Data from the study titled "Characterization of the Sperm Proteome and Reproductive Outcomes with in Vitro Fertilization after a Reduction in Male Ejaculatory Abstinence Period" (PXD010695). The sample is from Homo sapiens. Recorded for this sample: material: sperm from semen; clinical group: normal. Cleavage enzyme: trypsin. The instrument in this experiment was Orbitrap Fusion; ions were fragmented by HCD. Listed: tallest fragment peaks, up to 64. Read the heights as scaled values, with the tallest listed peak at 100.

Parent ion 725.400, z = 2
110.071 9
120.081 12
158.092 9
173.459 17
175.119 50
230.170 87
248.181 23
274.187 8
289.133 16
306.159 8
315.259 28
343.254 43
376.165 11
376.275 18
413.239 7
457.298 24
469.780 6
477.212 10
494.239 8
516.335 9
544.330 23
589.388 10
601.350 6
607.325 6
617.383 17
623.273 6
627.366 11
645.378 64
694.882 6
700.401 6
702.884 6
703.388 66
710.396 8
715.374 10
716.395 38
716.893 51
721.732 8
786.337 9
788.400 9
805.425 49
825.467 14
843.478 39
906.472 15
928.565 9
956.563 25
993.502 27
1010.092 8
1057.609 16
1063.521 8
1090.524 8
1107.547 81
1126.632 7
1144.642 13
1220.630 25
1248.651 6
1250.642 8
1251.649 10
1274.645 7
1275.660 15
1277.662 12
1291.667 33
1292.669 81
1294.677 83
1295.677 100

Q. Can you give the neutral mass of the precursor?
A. With 1.00728 as the proton mass, (m/z − 1.00728) × 2 = 1448.785 Da.

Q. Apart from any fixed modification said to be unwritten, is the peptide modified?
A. Yes, modified as follows: a TMT 6/10/11-plex tag on the N-terminus.

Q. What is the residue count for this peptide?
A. Residue count: 11.

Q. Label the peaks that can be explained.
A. 175.119 y1 | 306.159 y2 | 494.239 y4 | 607.325 y5 | 805.425 y7 | 906.472 y8 | 993.502 y9 | 1107.547 y10 | 343.254 b1 | 457.298 b2 | 544.330 b3 | 645.378 b4 | 843.478 b6 | 956.563 b7 | 1057.609 b8 | 1144.642 b9 | 158.092 y1-NH3 | 289.133 y2-NH3 | 376.165 y3-NH3 | 477.212 y4-NH3 | 788.400 y7-NH3 | 1090.524 y10-NH3 | 627.366 b4-H2O | 825.467 b6-H2O | 1126.632 b9-H2O | 315.259 a1 | 516.335 a3 | 617.383 a4 | 928.565 a7 | 716.395 prec-H2O^2+ | 716.893 prec-NH3^2+ | 413.239 TPTI internal | 230.170 cleaved tag

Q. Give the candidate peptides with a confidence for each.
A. [+229.1629]-LNSTPTITSMR, near certain, 99%

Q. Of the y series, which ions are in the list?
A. y1, y2, y4, y5, y7, y8, y9 and y10.

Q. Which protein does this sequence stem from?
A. Cilia- and flagella-associated protein 276 (CFAP276, Q5T5A4), residues 47 to 57.